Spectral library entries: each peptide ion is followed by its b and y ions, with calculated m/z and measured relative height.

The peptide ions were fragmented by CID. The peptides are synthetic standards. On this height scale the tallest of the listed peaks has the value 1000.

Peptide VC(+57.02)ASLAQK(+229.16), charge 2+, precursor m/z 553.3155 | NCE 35
```
(260.106, 130) <b2>
(331.143, 130) <b3>
(344.731, 20) <y4^2+>
(376.276, 610) <y1>
(388.247, 10) <y5^2+>
(418.175, 80) <b4>
(423.766, 80) <y6^2+>
(503.781, 210) <y7^2+>
(504.334, 920) <y2>
(531.260, 510) <b5>
(575.371, 1000) <y3>
(602.297, 250) <b6>
(688.456, 250) <y4>
(730.355, 190) <b7>
(775.488, 280) <y5>
(846.525, 410) <y6>
```

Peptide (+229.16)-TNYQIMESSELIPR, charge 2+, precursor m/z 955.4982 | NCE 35
```
(272.172, 59) <y2>
(331.218, 118) <b1>
(385.256, 59) <y3>
(401.227, 29) <y7^2+>
(445.261, 441) <b2>
(498.340, 382) <y4>
(531.268, 59) <y9^2+>
(608.324, 323) <b3>
(627.382, 88) <y5>
(714.414, 206) <y6>
(733.371, 29) <y12^2+>
(736.383, 1000) <b4>
(790.393, 59) <y13^2+>
(801.446, 676) <y7>
(849.467, 1000) <b5>
(930.489, 265) <y8>
(980.507, 323) <b6>
(1061.530, 647) <y9>
(1109.550, 500) <b7>
(1174.614, 441) <y10>
(1196.582, 118) <b8>
(1283.614, 59) <b9>
(1302.672, 235) <y11>
(1412.656, 294) <b10>
(1465.736, 177) <y12>
(1525.741, 265) <b11>
(1579.778, 206) <y13>
(1638.825, 147) <b12>
(1735.877, 147) <b13>
```

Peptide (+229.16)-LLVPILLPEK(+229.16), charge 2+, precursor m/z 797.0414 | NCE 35
```
(343.254, 47) <b1>
(376.276, 186) <y1>
(555.407, 977) <b3>
(602.371, 930) <y3>
(652.460, 47) <b4>
(715.455, 651) <y4>
(765.544, 256) <b5>
(828.539, 395) <y5>
(878.628, 558) <b6>
(941.623, 93) <y6>
(991.712, 814) <b7>
(1038.676, 1000) <y7>
(1137.745, 582) <y8>
(1217.807, 116) <b9>
(1250.828, 372) <y9>
```

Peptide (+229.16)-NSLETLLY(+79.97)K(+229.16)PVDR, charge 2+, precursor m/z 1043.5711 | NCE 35
```
(344.213, 140) <b1>
(431.245, 180) <b2>
(486.267, 380) <y4>
(543.781, 20) <y6^2+>
(544.329, 240) <b3>
(600.323, 30) <y7^2+>
(656.865, 60) <y8^2+>
(673.372, 670) <b4>
(707.389, 90) <y9^2+>
(771.910, 30) <y10^2+>
(774.419, 340) <b5>
(800.941, 120) <b9^2+>
(828.452, 70) <y11^2+>
(843.525, 530) <y5>
(849.468, 50) <b10^2+>
(871.968, 260) <y12^2+>
(887.504, 530) <b6>
(899.002, 130) <b11^2+>
(956.515, 1000) <b12^2+>
(1000.588, 900) <b7>
(1086.555, 470) <y6>
(1199.639, 390) <y7>
(1243.617, 330) <b8>
(1312.723, 190) <y8>
(1413.770, 490) <y9>
(1542.813, 60) <y10>
(1600.875, 450) <b9>
(1655.897, 70) <y11>
(1697.928, 10) <b10>
(1742.929, 90) <y12>
(1796.996, 150) <b11>
(1912.023, 850) <b12>
```

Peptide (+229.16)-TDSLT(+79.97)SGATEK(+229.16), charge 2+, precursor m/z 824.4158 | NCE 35
```
(331.218, 130) <b1>
(376.276, 750) <y1>
(446.245, 1000) <b2>
(505.318, 350) <y2>
(533.277, 160) <b3>
(558.281, 30) <y8^2+>
(606.366, 480) <y3>
(646.361, 420) <b4>
(659.310, 70) <y10^2+>
(677.403, 330) <y4>
(734.425, 610) <y5>
(914.407, 20) <b6>
(971.428, 60) <b7>
(1002.471, 110) <y7>
(1042.466, 210) <b8>
(1115.555, 50) <y8>
(1143.513, 20) <b9>
(1202.587, 510) <y9>
(1272.556, 110) <b10>
(1317.614, 50) <y10>
```

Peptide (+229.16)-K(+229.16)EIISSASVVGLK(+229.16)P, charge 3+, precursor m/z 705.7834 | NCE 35
```
(358.739, 62) <b2^2+>
(471.823, 125) <b4^2+>
(473.328, 187) <y2>
(515.339, 62) <b5^2+>
(558.855, 125) <b6^2+>
(586.413, 125) <y3>
(594.374, 187) <b7^2+>
(637.890, 375) <b8^2+>
(643.434, 437) <y4>
(687.424, 375) <b9^2+>
(736.958, 1000) <b10^2+>
(742.502, 312) <y5>
(765.469, 563) <b11^2+>
(822.011, 312) <b12^2+>
(928.603, 62) <y7>
```

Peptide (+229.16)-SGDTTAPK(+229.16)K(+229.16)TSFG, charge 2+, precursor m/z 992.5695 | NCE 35
```
(317.202, 60) <b1>
(374.224, 20) <b2>
(489.251, 910) <b3>
(563.355, 60) <y6^2+>
(590.298, 250) <b4>
(611.882, 370) <y7^2+>
(647.400, 230) <y8^2+>
(691.346, 240) <b5>
(697.924, 60) <y9^2+>
(748.448, 1000) <y10^2+>
(762.383, 470) <b6>
(768.445, 230) <y5>
(787.479, 500) <b9^2+>
(805.961, 80) <y11^2+>
(834.472, 110) <y12^2+>
(838.003, 420) <b10^2+>
(859.436, 110) <b7>
(881.519, 240) <b11^2+>
(955.054, 280) <b12^2+>
(1125.703, 60) <y6>
(1216.694, 80) <b8>
(1222.756, 920) <y7>
(1293.793, 300) <y8>
(1394.841, 100) <y9>
(1495.888, 620) <y10>
(1610.915, 30) <y11>
(1667.937, 40) <y12>
```

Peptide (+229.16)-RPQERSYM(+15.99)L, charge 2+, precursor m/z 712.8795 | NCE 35
```
(386.271, 500) <b1>
(647.332, 1000) <b8^2+>
(685.334, 500) <y5>
(740.425, 500) <b4>
(1039.488, 1000) <y8>
```

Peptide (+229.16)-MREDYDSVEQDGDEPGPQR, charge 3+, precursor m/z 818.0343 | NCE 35
```
(259.160, 11) <b2^2+>
(277.656, 11) <y5^2+>
(361.211, 21) <b1>
(381.194, 436) <b4^2+>
(399.691, 21) <y7^2+>
(400.230, 43) <y3>
(457.252, 64) <y4>
(462.726, 32) <b5^2+>
(517.312, 11) <b2>
(520.239, 787) <b6^2+>
(549.744, 21) <y10^2+>
(554.305, 1000) <y5>
(563.755, 106) <b7^2+>
(613.290, 149) <b8^2+>
(614.265, 21) <y11^2+>
(646.354, 21) <b3>
(663.800, 43) <y12^2+>
(677.811, 330) <b9^2+>
(683.347, 766) <y6>
(741.840, 202) <b10^2+>
(761.381, 96) <b4>
(764.829, 21) <y14^2+>
(798.374, 64) <y7>
(799.354, 660) <b11^2+>
(827.864, 43) <b12^2+>
(855.396, 500) <y8>
(885.378, 681) <b13^2+>
(924.445, 21) <b5>
(949.899, 819) <b14^2+>
(970.422, 192) <y9>
(998.426, 21) <b15^2+>
(1026.936, 43) <b16^2+>
(1039.472, 128) <b6>
(1098.481, 128) <y10>
(1126.504, 53) <b7>
(1139.492, 96) <b18^2+>
(1225.572, 64) <b8>
(1227.524, 106) <y11>
(1326.592, 21) <y12>
(1354.615, 64) <b9>
(1413.624, 202) <y13>
(1691.714, 74) <y15>
```

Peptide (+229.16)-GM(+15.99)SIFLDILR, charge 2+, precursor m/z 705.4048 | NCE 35
```
(287.192, 30) <b1>
(288.203, 20) <y2>
(401.287, 1000) <y3>
(434.227, 30) <b2>
(516.314, 60) <y4>
(521.259, 20) <b3>
(562.313, 30) <y9^2+>
(629.398, 30) <y5>
(634.343, 100) <b4>
(776.466, 60) <y6>
(781.412, 50) <b5>
(889.551, 50) <y7>
(894.496, 50) <b6>
(976.583, 40) <y8>
(1009.523, 790) <b7>
(1122.607, 70) <b8>
(1123.618, 50) <y9>
(1235.691, 100) <b9>
```

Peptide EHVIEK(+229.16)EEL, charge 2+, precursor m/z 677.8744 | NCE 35
```
(267.109, 150) <b2>
(366.177, 300) <b3>
(390.187, 20) <y3>
(438.747, 20) <y5^2+>
(479.261, 110) <b4>
(483.285, 130) <b6^2+>
(544.824, 70) <y7^2+>
(547.806, 320) <b7^2+>
(608.304, 80) <b5>
(612.327, 1000) <b8^2+>
(613.353, 200) <y8^2+>
(747.445, 280) <y4>
(876.488, 410) <y5>
(965.562, 30) <b6>
(989.572, 550) <y6>
(1088.640, 290) <y7>
(1094.604, 10) <b7>
```

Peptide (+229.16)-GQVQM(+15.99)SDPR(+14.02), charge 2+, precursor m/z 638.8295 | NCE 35
```
(189.135, 30) <y1>
(286.187, 820) <y2>
(287.192, 110) <b1>
(401.214, 20) <y3>
(990.467, 70) <y8>
(991.472, 1000) <b7>
```

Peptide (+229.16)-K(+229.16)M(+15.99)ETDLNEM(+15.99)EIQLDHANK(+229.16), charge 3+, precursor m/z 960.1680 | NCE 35
```
(376.276, 200) <y1>
(490.319, 400) <y2>
(561.356, 400) <y3>
(698.415, 1000) <y4>
(791.896, 200) <b9^2+>
(813.442, 600) <y5>
(856.418, 400) <b10^2+>
(900.462, 600) <y13^2+>
(912.960, 600) <b11^2+>
(926.526, 600) <y6>
(976.989, 400) <b12^2+>
(1033.531, 200) <b13^2+>
(1054.584, 400) <y7>
(1079.581, 400) <b5>
(1091.045, 800) <b14^2+>
(1159.574, 400) <b15^2+>
(1195.093, 400) <b16^2+>
```